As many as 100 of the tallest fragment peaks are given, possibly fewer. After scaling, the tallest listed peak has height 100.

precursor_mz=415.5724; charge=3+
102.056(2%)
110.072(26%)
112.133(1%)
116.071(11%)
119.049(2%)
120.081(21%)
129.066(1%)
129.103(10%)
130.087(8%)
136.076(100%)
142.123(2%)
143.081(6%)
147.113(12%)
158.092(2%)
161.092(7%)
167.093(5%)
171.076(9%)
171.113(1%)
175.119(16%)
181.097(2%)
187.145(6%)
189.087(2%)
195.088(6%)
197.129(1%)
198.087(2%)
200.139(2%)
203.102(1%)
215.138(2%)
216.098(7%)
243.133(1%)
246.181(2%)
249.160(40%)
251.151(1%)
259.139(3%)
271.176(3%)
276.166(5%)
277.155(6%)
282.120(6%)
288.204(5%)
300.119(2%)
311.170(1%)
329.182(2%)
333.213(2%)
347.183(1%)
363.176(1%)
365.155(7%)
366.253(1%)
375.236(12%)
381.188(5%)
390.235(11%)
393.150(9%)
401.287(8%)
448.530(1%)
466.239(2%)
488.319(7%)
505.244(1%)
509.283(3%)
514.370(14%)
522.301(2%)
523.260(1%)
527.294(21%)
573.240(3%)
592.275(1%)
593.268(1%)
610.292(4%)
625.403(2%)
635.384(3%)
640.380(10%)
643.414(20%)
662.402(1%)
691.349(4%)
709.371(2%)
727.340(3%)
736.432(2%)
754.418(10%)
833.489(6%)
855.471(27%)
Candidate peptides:
- LYITNIHGSVK - confident, 99%
Formula: C57H93N15O16
Precursor mass error: +2.3 ppm
Intensity explained: 61%
Fragment matches: 110.072 is imm(H), 129.103 is y1-H2O+, 130.087 is y1-NH3+, 136.076 is imm(Y), 147.113 is y1+, 167.093 is HG-CO internal, 187.145 is IT-CO internal, 195.088 is HG internal, 197.129 is IT-H2O internal, 198.087 is TN-H2O internal, 215.138 is IT internal, 216.098 is TN internal, 246.181 is y2+, 249.160 is a2+, 251.151 is IH internal, 259.139 is b2-H2O+, 277.155 is b2+, 282.120 is HGS internal, 311.170 is ITN-H2O internal, 329.182 is ITN internal, 333.213 is y3+, 381.188 is HGSV internal, 390.235 is b3+, 466.239 is TNIH internal, 509.283 is y5-H2O+, 527.294 is y5+, 640.380 is y6+, 754.418 is y7+, 855.471 is b7+

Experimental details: The sample: organism: Treponema pedis; material: cell pellet. The peptides result from digestion with trypsin. Recorded on Q Exactive.